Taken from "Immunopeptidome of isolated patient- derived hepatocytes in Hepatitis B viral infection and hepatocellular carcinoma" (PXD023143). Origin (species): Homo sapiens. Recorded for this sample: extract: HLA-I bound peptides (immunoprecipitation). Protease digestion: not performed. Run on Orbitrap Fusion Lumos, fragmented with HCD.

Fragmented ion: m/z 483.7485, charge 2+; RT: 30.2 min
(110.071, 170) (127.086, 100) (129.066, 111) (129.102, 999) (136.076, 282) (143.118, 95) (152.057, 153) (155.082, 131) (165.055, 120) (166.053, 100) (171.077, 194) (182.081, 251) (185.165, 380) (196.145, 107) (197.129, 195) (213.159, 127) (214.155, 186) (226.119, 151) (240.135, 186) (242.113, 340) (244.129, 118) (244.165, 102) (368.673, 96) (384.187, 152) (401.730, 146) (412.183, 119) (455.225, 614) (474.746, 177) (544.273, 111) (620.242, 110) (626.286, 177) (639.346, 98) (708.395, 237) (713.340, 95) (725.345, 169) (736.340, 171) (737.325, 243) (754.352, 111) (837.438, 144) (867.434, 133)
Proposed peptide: QITADKQY
Probability: 90%
Modified residues: none; Theoretical neutral mass: 965.4818 Da; Intensity explained: 15%; Backbone bonds with an ion: 2 of 7; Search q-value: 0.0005; Protein: ADP/ATP translocase 2 (SLC25A5, P05141); Protein's organism: Homo sapiens; Precursor neutral mass: 965.482 Da; Residues whose order the peaks leave open: Q1-I2, T3-Q7
Peak identities: immonium Y (136.076), y1 (182.081), a2 (214.155), precursor-H2O(2+) (474.746), b6-H2O (639.346), y6 (725.345)